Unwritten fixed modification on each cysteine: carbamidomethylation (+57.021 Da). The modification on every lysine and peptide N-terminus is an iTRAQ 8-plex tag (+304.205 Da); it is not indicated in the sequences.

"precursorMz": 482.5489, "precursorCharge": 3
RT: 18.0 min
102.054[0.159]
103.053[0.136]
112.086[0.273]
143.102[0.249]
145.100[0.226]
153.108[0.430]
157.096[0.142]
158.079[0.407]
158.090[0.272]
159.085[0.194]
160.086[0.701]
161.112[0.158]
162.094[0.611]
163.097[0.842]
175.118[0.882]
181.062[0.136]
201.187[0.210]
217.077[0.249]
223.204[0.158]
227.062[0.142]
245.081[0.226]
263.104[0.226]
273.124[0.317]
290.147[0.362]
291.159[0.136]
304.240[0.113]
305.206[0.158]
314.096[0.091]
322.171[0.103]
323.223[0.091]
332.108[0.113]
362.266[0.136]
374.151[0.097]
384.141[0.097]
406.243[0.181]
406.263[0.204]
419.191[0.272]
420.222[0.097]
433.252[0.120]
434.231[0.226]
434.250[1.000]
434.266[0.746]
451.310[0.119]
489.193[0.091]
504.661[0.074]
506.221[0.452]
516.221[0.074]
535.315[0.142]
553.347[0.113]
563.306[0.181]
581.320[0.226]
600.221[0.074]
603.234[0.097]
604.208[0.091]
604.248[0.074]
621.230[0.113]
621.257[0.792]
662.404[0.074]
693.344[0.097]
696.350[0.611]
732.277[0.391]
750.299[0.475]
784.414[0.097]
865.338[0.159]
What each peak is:
ion	m/z
y1	175.118
y2	290.147
y3	419.191
y4	506.221
y5	621.257
y6	750.299
b1	434.250
b2	581.320
b3	696.350
y1-NH3	158.090
y2-NH3	273.124
y4-NH3	489.193
y5-H2O	603.234
y6-H2O	732.277
b2-H2O	563.306
a1	406.263
internal FD	263.104
internal EDS-H2O	314.096
internal EDS	332.108
immonium E	102.054
immonium R-NH3	112.086
Interpretation: EFDEDSEDR
Confidence in the match: very high
PTMs: only the fixed ones
Molecular formula: C52[13C]7H88N15[15N]O26
Precursor mass error: -0.8 ppm
Backbone bonds with an ion: 8 of 8
Source protein: Septin-type G domain-containing protein (SEPTIN9, A0ABI8A1R4)
Position in protein: 545-553
Protein's organism: Felis catus
Order not shown by the fragments: none

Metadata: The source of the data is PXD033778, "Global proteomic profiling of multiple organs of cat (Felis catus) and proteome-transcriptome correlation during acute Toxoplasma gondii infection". This one is from Felis catus. The peptides come from proteins digested with trypsin. The experiment used TripleTOF 5600 as its mass spectrometer.